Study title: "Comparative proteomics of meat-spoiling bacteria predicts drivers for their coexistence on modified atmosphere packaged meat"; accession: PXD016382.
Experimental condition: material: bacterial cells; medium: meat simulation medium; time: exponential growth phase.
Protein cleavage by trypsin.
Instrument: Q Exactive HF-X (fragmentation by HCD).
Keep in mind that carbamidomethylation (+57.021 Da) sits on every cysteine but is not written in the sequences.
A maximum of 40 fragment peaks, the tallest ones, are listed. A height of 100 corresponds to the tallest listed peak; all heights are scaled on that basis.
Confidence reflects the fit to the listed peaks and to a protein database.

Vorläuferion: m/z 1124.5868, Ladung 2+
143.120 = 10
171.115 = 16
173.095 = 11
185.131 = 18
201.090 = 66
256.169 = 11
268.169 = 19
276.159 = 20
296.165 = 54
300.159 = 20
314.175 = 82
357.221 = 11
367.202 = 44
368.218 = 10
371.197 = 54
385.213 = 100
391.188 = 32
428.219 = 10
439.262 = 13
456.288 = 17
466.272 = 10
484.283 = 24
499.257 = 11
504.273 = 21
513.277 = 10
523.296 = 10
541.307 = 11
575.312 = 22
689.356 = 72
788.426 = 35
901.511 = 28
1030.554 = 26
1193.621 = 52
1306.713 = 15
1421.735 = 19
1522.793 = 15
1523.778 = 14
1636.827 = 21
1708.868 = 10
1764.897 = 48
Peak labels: 143.120 -> int. AV-CO, 171.115 -> int. AV, 173.095 -> a2, 185.131 -> int. AI, 201.090 -> b2, 256.169 -> int. AIA, 276.159 -> y2, 296.165 -> b3-H2O, 300.159 -> int. ALD, 314.175 -> b3, 357.221 -> a4, 367.202 -> b4-H2O, 385.213 -> b4, 391.188 -> y3, 456.288 -> a5, 466.272 -> b5-H2O, 484.283 -> b5, 504.273 -> y4, 523.296 -> b6-H2O, 541.307 -> b6, 575.312 -> y5, 689.356 -> y6, 788.426 -> y7, 901.511 -> y8, 1030.554 -> y9, 1193.621 -> y10, 1306.713 -> y11, 1421.735 -> y12, 1522.793 -> y13, 1636.827 -> y14, 1764.897 -> y16
Leading candidate: EAIAVGANTDIYELVNALDEK - almost certain
Modified residues: none
Formula: C98H158N24O36
Theoretical neutral mass: 2247.1271 Da
Error: +14.2 ppm
Backbone bonds with an ion: 18 of 20
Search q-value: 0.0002
From protein: Thymidine kinase (tdk, A0A1D2LST0)
Residues: 58-78
Precursor neutral mass: 2247.159 Da
Residues whose order the peaks leave open: E1-A2, E20-K21